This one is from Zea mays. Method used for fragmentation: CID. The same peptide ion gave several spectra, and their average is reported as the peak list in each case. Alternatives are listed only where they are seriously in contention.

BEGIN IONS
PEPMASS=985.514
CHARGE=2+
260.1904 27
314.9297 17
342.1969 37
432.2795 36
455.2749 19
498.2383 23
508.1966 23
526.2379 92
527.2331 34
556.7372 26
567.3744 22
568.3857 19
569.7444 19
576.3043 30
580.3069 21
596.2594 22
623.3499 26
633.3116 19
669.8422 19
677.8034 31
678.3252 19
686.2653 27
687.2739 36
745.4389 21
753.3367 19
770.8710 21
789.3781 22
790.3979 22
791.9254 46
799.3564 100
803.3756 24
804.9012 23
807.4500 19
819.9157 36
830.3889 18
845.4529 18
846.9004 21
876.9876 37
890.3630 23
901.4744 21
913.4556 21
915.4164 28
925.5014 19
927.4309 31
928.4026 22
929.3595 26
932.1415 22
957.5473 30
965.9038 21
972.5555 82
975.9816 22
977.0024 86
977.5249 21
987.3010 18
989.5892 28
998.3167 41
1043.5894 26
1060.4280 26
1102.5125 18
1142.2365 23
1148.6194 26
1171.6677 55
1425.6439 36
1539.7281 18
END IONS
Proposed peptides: {"SMIGHC[Carbamidomethyl]LGAAGGLEAIATIK": "99%"}
PTMs: carbamidomethylation on C6
Calculated monoisotopic mass: 1969.0125 Da
Explained intensity: 42%
Residues the ladder does not order: S1-I3, G4-H5, G8-A9, A17-T18, I19-K20
Peaks accounted for: 260.1904: y2+, 432.2795: y4+, 498.2383: a5+, 526.2379: b5+, 527.2331: b5+ iso1, 556.7372: b12++, 677.8034: b14++, 686.2653: b6+, 745.4389: y7+, 799.3564: b7+, 819.9157: y17++, 846.9004: b18-H2O++, 927.4309: b9+, 972.5555: y10+, 977.0024: precursor-NH3++, 1043.5894: y11+, 1171.6677: y13+, 1425.6439: b15+